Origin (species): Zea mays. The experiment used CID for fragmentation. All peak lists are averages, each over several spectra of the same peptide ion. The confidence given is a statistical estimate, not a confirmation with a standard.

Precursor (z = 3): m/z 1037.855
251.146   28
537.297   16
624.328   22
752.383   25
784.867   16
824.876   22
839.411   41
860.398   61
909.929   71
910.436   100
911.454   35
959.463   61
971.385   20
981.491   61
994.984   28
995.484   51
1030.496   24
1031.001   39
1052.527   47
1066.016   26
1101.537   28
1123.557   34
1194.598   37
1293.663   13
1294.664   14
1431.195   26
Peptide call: LHPSLLSNDHDQYQAVVAAAAASQSGGYLK
Conf.: highly likely, 90%
Modified residues: none
Theoretical neutral mass: 3110.5421 Da
Share of listed intensity explained: 93%
Cleavages seen: 13 of 29
Order taken from the database: L1-H2, P3-Q14, G26-K30
Ions assigned:
910.44 → b(16)^2+i
909.93 → b(16)^2
959.46 → b(17)^2
981.49 → y(10)
860.40 → b(15)^2
995.48 → b(18)^2+i
1052.53 → y(11)
839.41 → y(8)
1031.00 → b(19)^2+i
1194.60 → y(13)
1123.56 → y(12)
251.15 → b(2)
994.98 → b(18)^2
1101.54 → b(21)^2
1066.02 → b(20)^2
1431.20 → y(28)^2
752.38 → y(7)
1030.50 → b(19)^2
824.88 → b(14)^2
624.33 → y(6)
537.30 → y(5)
1294.66 → y(14)+i
1293.66 → y(14)